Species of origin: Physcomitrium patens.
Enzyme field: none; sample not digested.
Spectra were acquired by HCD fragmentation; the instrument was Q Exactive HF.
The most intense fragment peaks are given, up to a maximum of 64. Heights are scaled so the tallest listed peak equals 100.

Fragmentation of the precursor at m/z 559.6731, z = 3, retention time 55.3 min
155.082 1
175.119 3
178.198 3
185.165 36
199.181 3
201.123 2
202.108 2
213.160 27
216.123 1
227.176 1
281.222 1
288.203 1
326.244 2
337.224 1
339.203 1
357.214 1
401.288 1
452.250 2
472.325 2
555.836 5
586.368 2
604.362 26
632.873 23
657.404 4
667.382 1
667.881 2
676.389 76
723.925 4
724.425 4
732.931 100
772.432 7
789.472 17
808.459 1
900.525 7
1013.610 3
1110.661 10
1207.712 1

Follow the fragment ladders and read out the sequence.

Precursor: m/z 559.6731; charge: 3+; neutral mass: 1675.997 Da.

y series (read from the C-terminus; start 19.018, water plus a proton):
y1 175.119: +156.101 = R
y2 288.203: +113.084 = L/I
y3 401.288: +113.085 = L/I
y4 472.325: +71.037 = A
y5 586.368: +114.043 = N
y6 657.404: +71.036 = A
y7 772.432: +115.028 = D
y8 900.525: +128.093 = K
y9 1013.610: +113.085 = L/I
y10 1110.661: +97.051 = P
y11 1207.712: +97.051 = P
Last y ion to whole peptide (MH+): 469.29 = an unread stretch

b-ion ladder, read starting at the N-terminus, from a single proton (1.007):
b2 213.160: +212.153 = maybe L/I + V; order not shown
b3 326.244: +113.084 = L/I

From b 326.244, y 1207.712 and the neutral mass: 144.06 = maybe G + S; order not shown

The steps fix {212.153}L{144.06}PPLKDANALLR, where a mass stands for residues that they leave open. Leu and Ile weigh the same, so both are written L.

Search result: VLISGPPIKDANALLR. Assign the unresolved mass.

The gap of 212.153 is VL, calculated 212.152.
The gap of 144.06 is SG, calculated 144.053.
Whole peptide: calculated 1675.998 Da, measured 1675.997.

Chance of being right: 99%
Identified fragments:
732.93 → y14²⁺
676.39 → y13²⁺
185.17 → a2
213.16 → b2
604.36 → y11²⁺
632.87 → y12²⁺
789.47 → y15²⁺
1110.66 → y10
772.43 → y7
900.53 → y8
555.84 → y10²⁺
657.40 → y6
724.43 → y14-H2O²⁺ isotope
723.93 → y14-H2O²⁺
199.18 → int(LI-CO)
175.12 → y1
1013.61 → y9
586.37 → y5
201.12 → int(IS)
667.88 → y13-NH3²⁺
326.24 → b3
472.33 → y4
401.29 → y3
667.38 → y13-H2O²⁺
155.08 → int(GP)
1207.71 → y11
357.21 → int(IKD)
227.18 → int(LI)
288.20 → y2